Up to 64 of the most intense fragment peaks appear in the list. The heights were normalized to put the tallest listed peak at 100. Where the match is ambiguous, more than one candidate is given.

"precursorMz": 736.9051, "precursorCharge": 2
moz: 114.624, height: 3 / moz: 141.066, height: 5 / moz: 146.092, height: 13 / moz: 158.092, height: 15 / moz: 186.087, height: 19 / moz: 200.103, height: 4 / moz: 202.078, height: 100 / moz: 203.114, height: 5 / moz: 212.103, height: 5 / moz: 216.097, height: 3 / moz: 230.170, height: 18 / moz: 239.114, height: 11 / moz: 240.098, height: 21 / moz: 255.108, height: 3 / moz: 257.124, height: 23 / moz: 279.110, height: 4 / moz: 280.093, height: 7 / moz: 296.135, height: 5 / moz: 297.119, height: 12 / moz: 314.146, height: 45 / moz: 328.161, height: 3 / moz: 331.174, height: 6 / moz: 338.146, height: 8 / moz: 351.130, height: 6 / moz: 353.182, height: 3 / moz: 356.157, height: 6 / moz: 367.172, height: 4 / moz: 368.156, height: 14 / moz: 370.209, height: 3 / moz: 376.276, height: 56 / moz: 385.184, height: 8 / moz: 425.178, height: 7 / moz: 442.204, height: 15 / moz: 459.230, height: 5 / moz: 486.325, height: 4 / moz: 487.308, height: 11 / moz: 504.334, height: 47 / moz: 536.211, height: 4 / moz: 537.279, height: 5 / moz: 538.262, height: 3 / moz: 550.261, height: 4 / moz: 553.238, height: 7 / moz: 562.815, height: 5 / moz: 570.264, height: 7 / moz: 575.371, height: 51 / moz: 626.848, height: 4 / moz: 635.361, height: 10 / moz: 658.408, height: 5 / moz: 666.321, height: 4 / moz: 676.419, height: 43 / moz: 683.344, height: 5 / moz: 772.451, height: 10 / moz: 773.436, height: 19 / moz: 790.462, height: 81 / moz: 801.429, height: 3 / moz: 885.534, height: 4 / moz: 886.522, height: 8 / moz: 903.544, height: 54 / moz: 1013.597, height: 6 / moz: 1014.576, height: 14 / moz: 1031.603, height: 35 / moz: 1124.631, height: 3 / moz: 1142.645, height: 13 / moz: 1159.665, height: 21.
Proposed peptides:
* NAQQQLNTAQK[TMT6plex]: very strong, 99%
Molecular formula: C58[13C]4H106N19[15N]O21
Calculated mass: 1471.7946 Da
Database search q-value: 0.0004
Order taken from the database: N1-A2
Assignments: 790.462 [y5], 376.276 [y1], 903.544 [y6], 575.371 [y3], 504.334 [y2], 314.146 [b3], 676.419 [y4], 1031.603 [y7], 257.124 [internal-QQ], 1159.665 [y8], 186.087 [b2], 773.436 [y5-NH3], 230.170 [cleaved tag], 442.204 [b4], 158.092 [a2], 1014.576 [y7-NH3], 1142.645 [y8-NH3], 297.119 [b3-NH3], 487.308 [y2-NH3], 772.451 [y5-H2O], 635.361 [y9-H2O^2+], 886.522 [y6-NH3], 385.184 [internal-QQQ], 570.264 [b5], 425.178 [b4-NH3], 553.238 [b5-NH3], 1013.597 [y7-H2O], 296.135 [b3-H2O], 658.408 [y4-H2O], 683.344 [b6], 486.325 [y2-H2O], 885.534 [y6-H2O], 666.321 [b6-NH3], 200.103 [internal-AQ], 216.097 [internal-NT], 370.209 [internal-QQL], 328.161 [internal-AQQ]

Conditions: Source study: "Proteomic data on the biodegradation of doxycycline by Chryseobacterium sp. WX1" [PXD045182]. Sample origin: Chryseobacterium sp. P567. Proteins were cut into peptides with trypsin. Peptides were fragmented with HCD and the spectra were recorded on Orbitrap Exploris 480.